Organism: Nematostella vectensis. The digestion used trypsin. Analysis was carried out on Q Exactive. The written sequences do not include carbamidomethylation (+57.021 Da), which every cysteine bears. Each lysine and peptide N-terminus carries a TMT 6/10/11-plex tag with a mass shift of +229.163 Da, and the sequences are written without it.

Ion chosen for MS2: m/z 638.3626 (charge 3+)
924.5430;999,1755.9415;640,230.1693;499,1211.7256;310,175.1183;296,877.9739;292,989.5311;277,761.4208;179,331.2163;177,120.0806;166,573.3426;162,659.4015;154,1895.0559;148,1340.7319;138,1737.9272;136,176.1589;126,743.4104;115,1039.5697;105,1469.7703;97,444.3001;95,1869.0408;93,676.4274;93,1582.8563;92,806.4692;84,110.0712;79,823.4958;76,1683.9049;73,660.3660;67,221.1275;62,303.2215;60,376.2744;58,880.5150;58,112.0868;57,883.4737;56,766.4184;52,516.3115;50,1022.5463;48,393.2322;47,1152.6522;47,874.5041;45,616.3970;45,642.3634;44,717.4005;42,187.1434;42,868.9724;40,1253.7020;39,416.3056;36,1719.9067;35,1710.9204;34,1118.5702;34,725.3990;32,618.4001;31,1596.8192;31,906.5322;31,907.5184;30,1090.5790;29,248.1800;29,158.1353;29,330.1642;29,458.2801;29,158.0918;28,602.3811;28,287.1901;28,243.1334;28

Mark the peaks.
y1 +R 175.12 | y4 +GSK 676.43 | y5 +F 823.50 | y6 +T 924.54 | y7 +D 1039.57 | y8 +I 1152.65 | y9 +T 1253.70 | y10 +S 1340.73 | y11 +E 1469.77 | y12 +I 1582.86 | b1 +T 331.22 | b2 +I 444.30 | b3 +E 573.34 | b5 +ST 761.42 | b6 +I 874.50 | b7 +D 989.53 | b8 +T 1090.58 | y1-NH3 158.09 | y3-NH3 602.38 | y4-NH3 659.40 | y5-NH3 806.47 | y6-H2O 906.53 | y6-NH3 907.52 | y7-NH3 1022.55 | b4-H2O 642.36 | b5-H2O 743.41 | a1 303.22 | a2 416.31 | internal-IE 243.13 | internal-IES 330.16 | imm R-NH3 112.09 | imm F 120.08 | whole tag 230.17

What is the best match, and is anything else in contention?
{"TIESTIDTFGSKR": 0.99}

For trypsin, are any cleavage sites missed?
Yes, 1; the enzyme did not cut after K12.

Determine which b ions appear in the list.
b1, b2, b3, b5, b6, b7 and b8.

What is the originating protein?
VWFA domain-containing protein (NEMVEDRAFT_v1g207953, A7S7E3), residues 2235 to 2247.

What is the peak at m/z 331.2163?
The peak at m/z 331.2163 belongs to b1, i.e. the first residue (T), charge 1+.